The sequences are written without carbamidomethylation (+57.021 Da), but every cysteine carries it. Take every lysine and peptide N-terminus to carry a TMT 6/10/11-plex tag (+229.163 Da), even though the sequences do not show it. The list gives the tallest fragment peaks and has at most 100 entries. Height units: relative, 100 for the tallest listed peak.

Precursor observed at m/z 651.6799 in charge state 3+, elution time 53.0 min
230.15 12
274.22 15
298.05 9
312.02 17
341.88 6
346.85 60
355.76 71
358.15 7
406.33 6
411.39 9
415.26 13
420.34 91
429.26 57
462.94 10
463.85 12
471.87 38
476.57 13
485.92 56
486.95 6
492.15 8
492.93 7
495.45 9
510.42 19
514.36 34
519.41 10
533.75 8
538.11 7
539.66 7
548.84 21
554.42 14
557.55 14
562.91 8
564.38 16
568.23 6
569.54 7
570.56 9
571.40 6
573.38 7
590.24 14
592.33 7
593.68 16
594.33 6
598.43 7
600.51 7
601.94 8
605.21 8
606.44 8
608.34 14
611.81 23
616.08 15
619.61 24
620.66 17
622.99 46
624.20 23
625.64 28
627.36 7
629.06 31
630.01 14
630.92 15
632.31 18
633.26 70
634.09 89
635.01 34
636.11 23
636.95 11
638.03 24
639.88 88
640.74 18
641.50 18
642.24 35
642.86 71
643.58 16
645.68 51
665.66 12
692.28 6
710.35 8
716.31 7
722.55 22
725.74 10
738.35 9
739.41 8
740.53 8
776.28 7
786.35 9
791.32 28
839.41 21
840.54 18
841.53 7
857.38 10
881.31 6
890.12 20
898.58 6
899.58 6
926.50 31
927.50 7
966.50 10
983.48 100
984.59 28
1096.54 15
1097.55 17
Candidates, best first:
* QQHSFIGSTNNHVVR 0.99
Mods: only the fixed ones
Chemical formula: C81[13C]4H134N27[15N]O25
Cleavages seen: 11 of 14
Protein match: Plakophilin-4 (PKP4, Q99569)
Location: 176-190
Precursor neutral mass: 1952.018 Da
Order not fixed by the main ion series: Q2-H3, H12-V13
Annotation: 274.22 (y(2)+), 738.35 (y(6)+), 420.34 (y(7)++), 926.50 (y(8)+), 463.85 (y(8)++), 983.48 (y(9)+), 1096.54 (y(10)+), 358.15 (b(1)+), 622.99 (b(3)+), 312.02 (b(3)++), 710.35 (b(4)+), 355.76 (b(4)++), 857.38 (b(5)+), 429.26 (b(5)++), 514.36 (b(7)++), 557.55 (b(8)++), 608.34 (b(9)++), 722.55 (b(11)++), 890.12 (b(14)++), 539.66 (y(10)-H2O++), 605.21 (b(3)-H2O+), 692.28 (b(4)-H2O+), 485.92 (b(6)++ or b(2)+), 548.84 (y(10)++ or b(8)-H2O++), 665.66 (y(12)++ or b(10)++), 839.41 (y(7)+ or b(5)-H2O+), 645.68 (parent-H2O+++), 927.50 (y(8)+ iso1), 984.59 (y(9)+ iso1)

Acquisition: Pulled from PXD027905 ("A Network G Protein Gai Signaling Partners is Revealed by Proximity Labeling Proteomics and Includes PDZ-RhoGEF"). The sample analysed here came from Homo sapiens. The proteins were cleaved with trypsin. Run on Orbitrap Fusion, fragmented with CID. Expect fragment mass errors of up to 0.5 m/z.